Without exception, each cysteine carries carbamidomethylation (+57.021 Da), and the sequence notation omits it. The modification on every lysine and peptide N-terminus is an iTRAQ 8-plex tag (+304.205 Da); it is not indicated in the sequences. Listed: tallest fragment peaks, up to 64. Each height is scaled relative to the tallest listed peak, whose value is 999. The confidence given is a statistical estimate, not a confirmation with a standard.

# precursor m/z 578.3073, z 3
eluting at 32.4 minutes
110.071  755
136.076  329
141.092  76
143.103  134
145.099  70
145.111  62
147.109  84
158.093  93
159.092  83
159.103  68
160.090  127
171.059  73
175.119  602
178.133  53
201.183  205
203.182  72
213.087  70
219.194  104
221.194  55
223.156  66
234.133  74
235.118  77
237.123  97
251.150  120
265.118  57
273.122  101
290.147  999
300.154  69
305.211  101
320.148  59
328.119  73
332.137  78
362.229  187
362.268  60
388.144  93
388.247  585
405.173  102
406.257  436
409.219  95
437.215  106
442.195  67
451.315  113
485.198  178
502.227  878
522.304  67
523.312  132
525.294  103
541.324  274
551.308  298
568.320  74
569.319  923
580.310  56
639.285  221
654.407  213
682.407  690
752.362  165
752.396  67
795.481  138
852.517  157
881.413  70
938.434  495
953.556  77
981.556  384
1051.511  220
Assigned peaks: 175.119 y1 +R, 290.147 y2 +D, 405.173 y3 +D, 502.227 y4 +P, 639.285 y5 +H, 320.148 y5^2, 752.362 y6 +L, 881.413 y7 +E, 938.434 y8 +G, 1051.511 y9 +I, 406.257 b1 +T, 569.319 b2 +Y, 682.407 b3 +I, 795.481 b4 +I, 852.517 b5 +G, 981.556 b6 +E, 158.093 y1-NH3, 273.122 y2-NH3, 388.144 y3-NH3, 485.198 y4-NH3, 551.308 b2-H2O, 541.324 a2, 654.407 a3, 953.556 a6, 213.087 internal-PD, 223.156 internal-LH-CO, 235.118 internal-HP, 251.150 internal-LH, 300.154 internal-IGE, 437.215 internal-GELH, 110.071 H immonium, 136.076 Y immonium, 305.211 whole tag
Interpretation: TYIIGELHPDDR
Confidence in the match: very high
Alternative assignments: -
Elemental formula: C70[13C]7H121N20[15N]O24 | Backbone bonds with an ion: 11 of 11 | Taxon: Mus musculus | Precursor neutral mass: 1731.900 Da

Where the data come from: Origin (species): Mus musculus. Experimental condition: material: cultured fibroblast cells; time: 24 h treatment; medium: DMEM with 10% fetal bovine serum; mixed in run: normal NIH-3T3 and Ras-transformed NIH-3T3 cells treated with vehicle (DMSO), geldanamycin, PU-H71 or pochoxime A. Peptides were generated by digestion with trypsin. Acquisition instrument: TripleTOF 5600.